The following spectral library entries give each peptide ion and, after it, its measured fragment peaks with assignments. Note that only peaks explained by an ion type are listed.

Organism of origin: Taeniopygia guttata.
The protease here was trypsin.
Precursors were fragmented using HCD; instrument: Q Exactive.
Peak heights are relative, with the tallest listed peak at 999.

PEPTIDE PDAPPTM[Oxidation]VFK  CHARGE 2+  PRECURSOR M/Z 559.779
84.081	678	K-NH3 immonium
120.081	617	F immonium
129.102	633	y1-H2O
130.086	295	y1-NH3
147.113	558	y1
185.092	340	a2
213.087	999	b2
284.124	479	b3
294.180	111	y2
771.440	229	y7-CH4SO
835.438	325	y7
Assignment confidence: fairly high

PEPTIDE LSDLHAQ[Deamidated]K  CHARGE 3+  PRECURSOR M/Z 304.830
84.081	160	K-NH3 immonium
86.097	999	L/I immonium
110.072	136	H immonium
129.102	112	y1-H2O
130.086	94	y1-NH3
147.113	133	y1
173.129	21	a2
175.072	50	internal SD-CO
201.123	40	b2
203.066	63	internal SD
209.103	50	internal HA
251.150	35	internal LH
258.145	18	y2-H2O
276.156	17	y2
299.172	20	y5 2+
322.187	22	internal LHA
338.148	16	internal HAQ[Deamidated]
347.192	68	y3
366.179	16	internal DLH
400.201	19	y7 2+
453.209	24	internal SDLH
484.251	64	y4
597.337	33	y5
712.359	14	y6
Assignment confidence: high